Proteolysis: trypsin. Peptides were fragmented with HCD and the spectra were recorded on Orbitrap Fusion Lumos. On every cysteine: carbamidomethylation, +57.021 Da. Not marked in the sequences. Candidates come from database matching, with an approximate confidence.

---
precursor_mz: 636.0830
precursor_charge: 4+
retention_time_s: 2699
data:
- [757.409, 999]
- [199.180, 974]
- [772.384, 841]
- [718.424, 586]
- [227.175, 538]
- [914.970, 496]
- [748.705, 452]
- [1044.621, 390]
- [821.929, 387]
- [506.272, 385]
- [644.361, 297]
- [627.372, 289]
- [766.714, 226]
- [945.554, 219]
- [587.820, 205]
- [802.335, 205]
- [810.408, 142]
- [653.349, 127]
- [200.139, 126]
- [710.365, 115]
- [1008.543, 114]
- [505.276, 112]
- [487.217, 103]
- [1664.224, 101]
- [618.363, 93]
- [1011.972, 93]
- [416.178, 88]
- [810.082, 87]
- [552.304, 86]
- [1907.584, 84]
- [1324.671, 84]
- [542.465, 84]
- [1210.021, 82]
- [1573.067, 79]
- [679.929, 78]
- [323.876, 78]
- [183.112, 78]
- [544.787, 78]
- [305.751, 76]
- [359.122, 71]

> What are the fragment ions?
506.27: y4; 552.30: y10^2+; 587.82: y11^2+ +A; 644.36: y12^2+ +L; 757.41: y14^2+ +PE; 505.28: y14^3+; 821.93: y15^2+ +E; 914.97: y16^2+ +W; 710.37: y19^3+ +GDK; 748.71: y20^3+ +N[+0.9840]; 772.38: y21^3+ +A; 810.08: y22^3+ +L; 227.18: b2 +LL; 199.18: a2; 359.12: AN[+0.9840]GD internal; 416.18: N[+0.9840]GDK internal

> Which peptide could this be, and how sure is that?
* LLAN[+0.9840]GDKWEPELAAAIRADAPYR - 90%

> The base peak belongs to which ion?
The ion y14^2+ gives the peak at m/z 757.409; it corresponds to the last 14 residues (PELAAAIRADAPYR), charge 2+.

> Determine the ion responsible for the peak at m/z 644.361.
The signal at m/z 644.361 corresponds to y12^2+, namely the last 12 residues (LAAAIRADAPYR), charge 2+.

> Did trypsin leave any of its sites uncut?
Number missed: 2, directly after K7 and R17.

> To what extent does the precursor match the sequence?
From the calculated m/z, 636.0829, an error of +0.2 ppm follows.